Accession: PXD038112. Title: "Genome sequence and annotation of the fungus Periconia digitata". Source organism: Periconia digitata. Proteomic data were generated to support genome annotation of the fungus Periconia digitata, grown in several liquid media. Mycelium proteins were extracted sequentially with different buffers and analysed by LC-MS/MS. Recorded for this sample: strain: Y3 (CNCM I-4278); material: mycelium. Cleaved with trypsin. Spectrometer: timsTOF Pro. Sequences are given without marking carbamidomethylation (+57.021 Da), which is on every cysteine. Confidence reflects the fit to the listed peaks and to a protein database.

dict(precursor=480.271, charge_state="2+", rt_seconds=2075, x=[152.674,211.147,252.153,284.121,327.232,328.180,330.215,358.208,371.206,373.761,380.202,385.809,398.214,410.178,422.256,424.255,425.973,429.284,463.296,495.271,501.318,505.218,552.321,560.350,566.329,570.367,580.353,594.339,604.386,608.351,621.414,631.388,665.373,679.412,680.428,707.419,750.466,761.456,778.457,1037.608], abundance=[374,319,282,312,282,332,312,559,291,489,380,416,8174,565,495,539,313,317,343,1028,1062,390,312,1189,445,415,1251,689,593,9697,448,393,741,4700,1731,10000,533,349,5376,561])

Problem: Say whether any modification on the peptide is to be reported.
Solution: Nope.

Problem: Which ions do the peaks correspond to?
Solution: 707.42: b6, 608.35: b5, 398.21: b3, 778.46: b7, 580.35: a5, 495.27: b4, 358.21: int(FPL), 750.47: a7, 380.20: b3-18

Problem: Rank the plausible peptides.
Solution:
1. IHFPLVAY (confidence 90%)

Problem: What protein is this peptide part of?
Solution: Tubulin alpha chain (PDIGIT_LOCUS4199, A0A9W4XSH8), residues 363 to 370.

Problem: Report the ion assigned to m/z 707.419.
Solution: The ion observed at m/z 707.419 is b6. It represents the first 6 residues (IHFPLV), charge 1+.

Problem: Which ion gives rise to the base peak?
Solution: That's b6 at m/z 707.419, in other words the first 6 residues (IHFPLV), charge 1+.